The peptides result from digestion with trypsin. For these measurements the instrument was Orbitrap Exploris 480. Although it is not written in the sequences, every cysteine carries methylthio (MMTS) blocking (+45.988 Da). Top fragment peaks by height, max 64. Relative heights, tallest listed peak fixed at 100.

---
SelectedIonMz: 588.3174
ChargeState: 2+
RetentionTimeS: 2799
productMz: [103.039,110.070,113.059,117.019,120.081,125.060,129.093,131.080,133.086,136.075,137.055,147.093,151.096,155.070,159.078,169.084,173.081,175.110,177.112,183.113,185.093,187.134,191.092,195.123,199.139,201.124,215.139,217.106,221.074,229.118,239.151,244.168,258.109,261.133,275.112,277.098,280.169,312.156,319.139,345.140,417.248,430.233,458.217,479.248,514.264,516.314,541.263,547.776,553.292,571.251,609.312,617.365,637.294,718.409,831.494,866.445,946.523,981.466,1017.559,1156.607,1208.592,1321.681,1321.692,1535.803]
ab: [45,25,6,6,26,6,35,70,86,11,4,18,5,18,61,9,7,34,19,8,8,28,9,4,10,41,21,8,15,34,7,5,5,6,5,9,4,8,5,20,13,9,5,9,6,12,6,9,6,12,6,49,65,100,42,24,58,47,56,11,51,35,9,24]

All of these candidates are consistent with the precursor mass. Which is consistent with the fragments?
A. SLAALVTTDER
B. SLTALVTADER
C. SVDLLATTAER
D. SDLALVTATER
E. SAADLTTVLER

Answer: E
Series b and y, matched ions: 1 for A, 1 for B, 0 for C, 0 for D and 9 for E.

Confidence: very strong
Peak annotations:
a2: 131.080
b2: 159.078
internal-AAD: 258.109
b4: 345.140
y3: 417.248
y4: 516.314
b6-H2O: 541.263
y5: 617.365
y6: 718.409
y7: 831.494
y8: 946.523
y9: 1017.559